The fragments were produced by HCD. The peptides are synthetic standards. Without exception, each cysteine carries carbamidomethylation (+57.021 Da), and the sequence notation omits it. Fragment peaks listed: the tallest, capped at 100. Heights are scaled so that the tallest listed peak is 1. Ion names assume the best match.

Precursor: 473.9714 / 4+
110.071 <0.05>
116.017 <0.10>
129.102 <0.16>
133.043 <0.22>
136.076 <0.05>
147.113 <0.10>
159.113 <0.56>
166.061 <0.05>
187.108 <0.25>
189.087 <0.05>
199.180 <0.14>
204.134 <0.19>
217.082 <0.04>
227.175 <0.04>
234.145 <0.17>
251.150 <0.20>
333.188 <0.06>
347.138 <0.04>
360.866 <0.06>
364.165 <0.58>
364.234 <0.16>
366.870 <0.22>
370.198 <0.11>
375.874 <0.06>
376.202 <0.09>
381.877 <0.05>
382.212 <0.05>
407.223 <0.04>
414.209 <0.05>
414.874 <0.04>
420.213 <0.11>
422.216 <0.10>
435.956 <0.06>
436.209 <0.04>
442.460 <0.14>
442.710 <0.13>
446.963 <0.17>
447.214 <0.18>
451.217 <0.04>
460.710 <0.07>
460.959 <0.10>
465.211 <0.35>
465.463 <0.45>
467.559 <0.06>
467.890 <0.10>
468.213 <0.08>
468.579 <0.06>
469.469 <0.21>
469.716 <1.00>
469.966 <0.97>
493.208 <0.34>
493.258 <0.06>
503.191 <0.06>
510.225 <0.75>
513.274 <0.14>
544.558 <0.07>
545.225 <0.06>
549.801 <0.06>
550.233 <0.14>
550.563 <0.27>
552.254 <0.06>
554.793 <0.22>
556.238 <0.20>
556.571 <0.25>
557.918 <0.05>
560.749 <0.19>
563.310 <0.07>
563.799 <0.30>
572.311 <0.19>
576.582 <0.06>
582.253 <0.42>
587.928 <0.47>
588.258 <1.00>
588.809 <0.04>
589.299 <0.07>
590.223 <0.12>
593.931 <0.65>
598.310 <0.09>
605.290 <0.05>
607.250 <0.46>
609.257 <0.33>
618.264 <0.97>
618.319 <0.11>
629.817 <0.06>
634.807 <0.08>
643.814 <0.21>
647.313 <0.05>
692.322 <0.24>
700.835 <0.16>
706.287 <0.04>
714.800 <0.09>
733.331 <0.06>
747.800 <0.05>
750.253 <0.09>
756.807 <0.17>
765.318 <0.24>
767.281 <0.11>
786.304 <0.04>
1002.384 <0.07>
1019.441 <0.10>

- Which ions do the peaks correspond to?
  110.07,Imm-H
129.10,y1-H2O
133.04,Imm-C(cam)
136.08,Imm-Y
147.11,y1
187.11,y2-NH3
199.18,a2
204.13,y2
227.18,b2
347.14,y3-NH3
364.17,y3
364.23,b3
376.20,b10^3
467.56,b12^3
467.89,b12^3 M+1
469.47,parent-H2O^4
469.72,parent-NH3^4
469.97,parent-NH3^4 M+1
493.21,y4
513.27,b9^2
554.79,b10-H2O^2
556.24,y14^3
556.57,y14^3 M+1
563.80,b10^2
590.22,y5-NH3
593.93,y15^3
607.25,y5
634.81,b11-H2O^2
643.81,b11^2
692.32,b12-NH3^2
700.84,b12^2
706.29,y12-NH3^2
714.80,y12^2
750.25,y6-NH3
756.81,y13-NH3^2
765.32,y13^2
767.28,y6

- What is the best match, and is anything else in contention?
  IIHTGDKPYTCNECGK (99%)